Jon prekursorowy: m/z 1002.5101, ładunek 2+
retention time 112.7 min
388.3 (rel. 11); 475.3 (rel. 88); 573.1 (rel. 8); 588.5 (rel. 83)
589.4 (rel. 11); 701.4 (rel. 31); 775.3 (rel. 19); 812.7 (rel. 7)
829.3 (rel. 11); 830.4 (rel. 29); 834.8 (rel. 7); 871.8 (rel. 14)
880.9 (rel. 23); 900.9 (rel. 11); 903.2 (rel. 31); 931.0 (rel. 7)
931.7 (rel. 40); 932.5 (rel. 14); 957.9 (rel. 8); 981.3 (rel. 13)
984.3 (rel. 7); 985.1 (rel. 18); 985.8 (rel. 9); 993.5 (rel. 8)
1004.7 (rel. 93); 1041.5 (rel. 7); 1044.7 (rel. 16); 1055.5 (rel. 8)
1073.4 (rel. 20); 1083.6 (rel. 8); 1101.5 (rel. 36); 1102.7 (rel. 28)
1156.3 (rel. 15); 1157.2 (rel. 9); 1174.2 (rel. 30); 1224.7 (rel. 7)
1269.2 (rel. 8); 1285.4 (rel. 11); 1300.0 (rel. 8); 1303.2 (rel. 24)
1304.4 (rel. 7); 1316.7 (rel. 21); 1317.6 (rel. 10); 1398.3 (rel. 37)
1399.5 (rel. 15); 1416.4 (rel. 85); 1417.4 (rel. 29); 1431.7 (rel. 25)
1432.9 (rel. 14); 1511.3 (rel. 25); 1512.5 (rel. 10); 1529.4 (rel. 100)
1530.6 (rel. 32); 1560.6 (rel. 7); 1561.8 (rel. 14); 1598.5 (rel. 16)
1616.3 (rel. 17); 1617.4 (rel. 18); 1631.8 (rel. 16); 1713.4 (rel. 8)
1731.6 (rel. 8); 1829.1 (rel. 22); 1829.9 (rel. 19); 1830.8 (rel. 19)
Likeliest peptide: MIQAEDSQGLTEILSNVR (almost certain, 99%)
Bond coverage: 14 of 17 | Species: Eubacterium maltosivorans | Order not fixed by the main ion series: M1-I2, N16-R18
Fragment annotation: y3 (388.3), y4 (475.3), y5 (588.5), y6 (701.4), y7 (830.4), y8 (931.7), y9 (1044.7), y10 (1101.5), y12 (1316.7), y13 (1431.7), y14 (1560.6), y15 (1631.8), y16^2 (880.9), b5 (573.1), b7 (775.3), b8 (903.2), b10 (1073.4), b11 (1174.2), b13 (1416.4), b14 (1529.4), y10-H2O (1083.6), b10-H2O (1055.5), b12-H2O (1285.4), parent-H2O^2 (993.5), y5 iso1 (589.4), y8 iso1 (932.5), y10 iso1 (1102.7), y12 iso1 (1317.6), b13 iso1 (1417.4), y13 iso1 (1432.9), b14 iso1 (1530.6)

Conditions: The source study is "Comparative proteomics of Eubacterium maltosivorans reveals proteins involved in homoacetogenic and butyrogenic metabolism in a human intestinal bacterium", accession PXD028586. Sample from Eubacterium maltosivorans. Proteins were digested with trypsin. Spectra were recorded on LTQ Orbitrap using CID fragmentation. Fragment tolerance: 0.5 m/z.